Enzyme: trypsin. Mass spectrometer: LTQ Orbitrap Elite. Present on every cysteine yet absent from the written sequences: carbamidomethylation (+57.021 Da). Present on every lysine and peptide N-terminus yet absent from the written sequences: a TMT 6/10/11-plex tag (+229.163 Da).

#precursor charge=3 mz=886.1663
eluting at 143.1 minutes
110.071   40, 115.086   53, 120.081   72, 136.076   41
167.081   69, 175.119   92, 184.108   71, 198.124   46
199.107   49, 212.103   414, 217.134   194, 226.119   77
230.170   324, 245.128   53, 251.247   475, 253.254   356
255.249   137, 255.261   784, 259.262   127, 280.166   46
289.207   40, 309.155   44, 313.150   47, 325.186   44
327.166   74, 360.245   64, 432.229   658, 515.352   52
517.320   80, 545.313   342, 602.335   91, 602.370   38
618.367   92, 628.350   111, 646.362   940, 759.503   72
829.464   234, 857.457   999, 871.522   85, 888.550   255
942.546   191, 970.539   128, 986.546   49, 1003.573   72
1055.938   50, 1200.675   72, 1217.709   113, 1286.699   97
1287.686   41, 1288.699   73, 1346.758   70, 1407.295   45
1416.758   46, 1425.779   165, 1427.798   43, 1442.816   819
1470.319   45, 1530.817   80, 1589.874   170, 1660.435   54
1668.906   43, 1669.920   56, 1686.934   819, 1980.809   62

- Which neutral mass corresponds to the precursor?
  Mass (neutral) 2655.477 Da, computed as (m/z − 1.00728) × 3.

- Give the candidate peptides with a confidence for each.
  SDITPNIPFPQTLDENLKR, probability 99%

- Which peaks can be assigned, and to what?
  y1 = 175.119; y4 = 759.503; y5 = 888.550; y6 = 1003.573; y8 = 1217.709; y10 = 1442.816; y11 = 1589.874; y12 = 1686.934; b2 = 432.229; b3 = 545.313; b4 = 646.362; b6 = 857.457; b7 = 970.539; y2-NH3 = 515.352; y5-NH3 = 871.522; y6-NH3 = 986.546; y8-NH3 = 1200.675; y10-NH3 = 1425.779; y12-NH3 = 1669.920; b4-H2O = 628.350; a1 = 289.207; a3 = 517.320; a4 = 618.367; a6 = 829.464; a7 = 942.546; int(PN-CO) = 184.108; int(PQ-CO) = 198.124; int(TP) = 199.107; int(PN) = 212.103; int(PF-CO) = 217.134; int(PQ) = 226.119; int(PF) = 245.128; int(PQT-H2O) = 309.155; int(TPN) = 313.150; int(PNI) = 325.186; int(PQT) = 327.166; imm F = 120.081; cleaved tag = 230.170

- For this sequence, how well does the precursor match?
  The calculated m/z is 886.1619, so the error is +5.0 ppm.

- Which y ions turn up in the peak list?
  y1, y4, y5, y6, y8, y10, y11 and y12.

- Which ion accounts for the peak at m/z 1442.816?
  The annotation at m/z 1442.816 is y10, which stands for the last 10 residues (PQTLDENLKR), charge 1+.

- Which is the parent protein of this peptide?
  C1q domain-containing protein (MGAL_10B042924, A0A8B6HHS6), residues 26 to 44.